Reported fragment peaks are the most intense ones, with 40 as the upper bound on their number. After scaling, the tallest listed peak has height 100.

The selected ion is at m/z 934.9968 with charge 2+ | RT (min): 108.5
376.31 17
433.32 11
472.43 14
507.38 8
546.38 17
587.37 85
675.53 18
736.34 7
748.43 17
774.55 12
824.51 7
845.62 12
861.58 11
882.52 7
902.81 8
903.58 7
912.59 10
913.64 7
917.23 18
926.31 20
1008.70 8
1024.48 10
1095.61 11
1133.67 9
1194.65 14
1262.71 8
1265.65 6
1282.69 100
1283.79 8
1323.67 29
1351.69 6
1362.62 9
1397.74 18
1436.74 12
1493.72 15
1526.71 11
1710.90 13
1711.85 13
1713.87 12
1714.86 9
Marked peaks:
376.31  y1
433.32  y2
472.43  b2
546.38  y3
587.37  b3
675.53  y4
774.55  y5
845.62  y6
861.58  b5
926.31  precursor-H2O++
1008.70  y7
1024.48  b6
1095.61  b7
1194.65  b8
1265.65  y9-NH3
1282.69  y9
1283.79  y9 iso1
1323.67  b9
1397.74  y10
1436.74  b10
1493.72  b11
1526.71  y11
Proposed peptides:
- [TMT6plex]-LEN[Deamidated]C[Carbamidomethyl]NYAVELGK[TMT6plex]: 80%
- [TMT6plex]-IEN[Deamidated]C[Carbamidomethyl]NYAVELGK[TMT6plex]: 20%
The I/L forms fit the peaks equally well.

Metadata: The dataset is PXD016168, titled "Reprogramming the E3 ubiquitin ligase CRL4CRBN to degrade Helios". The origin of the sample is Homo sapiens. Recorded for this sample: run type: fraction series; strain: Jurkat; material: cells; health: T-cell acute lymphoblastic leukemia cell line; time: 4 hours; tmt channels: vehicle (DMSO) x3, ALV1 1 µM, ALV2 1 µM; fraction: 8. Enzyme used for proteolysis: trypsin. MS2 spectra: CID, acquired on Orbitrap Fusion Lumos. Expect fragment mass errors of up to 0.5 m/z.